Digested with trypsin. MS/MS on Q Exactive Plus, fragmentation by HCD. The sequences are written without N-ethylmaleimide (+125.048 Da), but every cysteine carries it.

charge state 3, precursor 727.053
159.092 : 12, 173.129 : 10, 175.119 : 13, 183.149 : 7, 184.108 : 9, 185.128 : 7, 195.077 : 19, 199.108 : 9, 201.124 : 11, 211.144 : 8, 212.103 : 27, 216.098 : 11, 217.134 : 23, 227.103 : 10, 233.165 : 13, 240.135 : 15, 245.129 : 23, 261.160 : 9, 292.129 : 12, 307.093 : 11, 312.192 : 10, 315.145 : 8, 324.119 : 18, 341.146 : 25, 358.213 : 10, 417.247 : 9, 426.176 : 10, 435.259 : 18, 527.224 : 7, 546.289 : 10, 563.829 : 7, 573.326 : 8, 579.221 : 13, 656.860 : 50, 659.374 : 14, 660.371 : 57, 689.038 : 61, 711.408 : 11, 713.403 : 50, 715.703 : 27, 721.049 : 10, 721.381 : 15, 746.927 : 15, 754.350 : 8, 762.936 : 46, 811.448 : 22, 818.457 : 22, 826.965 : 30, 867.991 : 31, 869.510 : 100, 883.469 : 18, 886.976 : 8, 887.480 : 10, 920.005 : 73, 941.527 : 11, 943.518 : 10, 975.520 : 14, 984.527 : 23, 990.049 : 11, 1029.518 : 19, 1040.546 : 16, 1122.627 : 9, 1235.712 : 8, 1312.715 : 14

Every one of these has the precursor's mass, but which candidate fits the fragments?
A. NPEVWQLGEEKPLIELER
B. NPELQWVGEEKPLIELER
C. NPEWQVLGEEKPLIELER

Option C. Matched b and y ion counts: 15 for A, 13 for B and 18 for C.

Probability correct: 99%
Marked peaks: 159.092: immonium W, 175.119: y1, 183.149: PL-CO internal, 184.108: a2, 195.077: b2-NH3, 199.108: PE-CO internal, 211.144: PL internal, 212.103: b2, 227.103: PE internal, 315.145: WQ internal, 324.119: b3-NH3, 341.146: b3, 417.247: y3, 435.259: y7 2+, 527.224: b4, 546.289: y4, 563.829: y9 2+, 656.860: y11 2+, 659.374: y5, 689.038: y17 3+, 713.403: y12 2+, 721.049: parent-H2O 3+, 721.381: parent-NH3 3+, 754.350: b6, 762.936: y13 2+, 818.457: y14-NH3 2+, 826.965: y14 2+, 869.510: y7, 920.005: y15 2+, 975.520: y16-H2O 2+, 984.527: y16 2+, 1312.715: y11